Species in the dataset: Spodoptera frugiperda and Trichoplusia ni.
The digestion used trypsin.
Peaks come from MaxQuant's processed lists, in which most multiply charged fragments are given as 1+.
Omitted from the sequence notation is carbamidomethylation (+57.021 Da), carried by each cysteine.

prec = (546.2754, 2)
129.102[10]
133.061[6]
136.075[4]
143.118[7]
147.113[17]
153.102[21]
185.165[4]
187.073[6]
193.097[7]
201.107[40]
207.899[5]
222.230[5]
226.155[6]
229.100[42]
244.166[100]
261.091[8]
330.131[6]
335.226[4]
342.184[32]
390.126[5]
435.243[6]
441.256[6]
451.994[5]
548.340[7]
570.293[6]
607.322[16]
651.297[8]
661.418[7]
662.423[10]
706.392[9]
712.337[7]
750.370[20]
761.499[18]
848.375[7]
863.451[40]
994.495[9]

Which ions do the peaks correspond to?
ion	m/z
y1 +K	147.113
y2 +P	244.166
y5 +EYD	651.297
y6 +V	750.370
y7 +I	863.451
y8 +M	994.495
b2 +PM	229.100
b3 +I	342.184
b4 +V	441.256
b5 +E	570.293
b7 +YD	848.375
y1-H2O	129.102
y2-H2O	226.155
a2	201.107
immonium Y	136.075

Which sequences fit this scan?
PMIVEYDPK, 0.99

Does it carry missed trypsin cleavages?
No.

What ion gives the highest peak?
m/z 244.166 is due to y2, that is, the last 2 residues (PK), charge 1+.

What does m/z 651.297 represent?
mz=651.297; ion=y5; description=the last 5 residues (EYDPK), charge 1+